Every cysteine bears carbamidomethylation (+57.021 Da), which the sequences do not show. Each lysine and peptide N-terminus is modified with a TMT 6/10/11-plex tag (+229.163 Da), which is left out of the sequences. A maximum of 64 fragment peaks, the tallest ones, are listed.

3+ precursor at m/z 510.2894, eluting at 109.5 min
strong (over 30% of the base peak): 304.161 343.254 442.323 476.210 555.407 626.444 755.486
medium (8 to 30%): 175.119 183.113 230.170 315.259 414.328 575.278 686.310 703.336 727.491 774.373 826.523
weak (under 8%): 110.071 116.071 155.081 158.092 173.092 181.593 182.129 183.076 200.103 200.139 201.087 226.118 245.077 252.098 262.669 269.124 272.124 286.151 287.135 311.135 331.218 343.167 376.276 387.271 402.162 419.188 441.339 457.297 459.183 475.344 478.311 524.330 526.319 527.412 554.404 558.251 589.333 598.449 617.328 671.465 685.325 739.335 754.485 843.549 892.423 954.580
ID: LVLAEAQVGDER
Chance of being right: 99%
Mods: only the fixed ones; Precursor mass error: +0.3 ppm; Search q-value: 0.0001
Fragment matches:
158.092: y1-NH3
173.092: internal AE-CO
175.119: y1
183.076: internal AE-H2O
200.103: internal AQ
201.087: internal AE
230.170: tag ion
245.077: internal DE
272.124: internal AEA
286.151: y2-H2O
287.135: y2-NH3
304.161: y2
315.259: a1
343.167: y6-H2O++
343.254: b1
402.162: y3-NH3
414.328: a2
419.188: y3
442.323: b2
459.183: y4-NH3
476.210: y4
527.412: a3
555.407: b3
558.251: y5-NH3
575.278: y5
598.449: a4
626.444: b4
685.325: y6-H2O
686.310: y6-NH3
703.336: y6
727.491: a5
755.486: b5
774.373: y7
826.523: b6
954.580: b7

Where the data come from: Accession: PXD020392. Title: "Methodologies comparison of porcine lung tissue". The sample originates from Sus scrofa domesticus. Conditions of this sample: material: lung tissue; tmt mix: control and hydrogen sulfide inhalation lung samples; fraction: fraction 4. Digestion of the proteins employed trypsin. Which instrument and fragmentation? Orbitrap Fusion Lumos and HCD.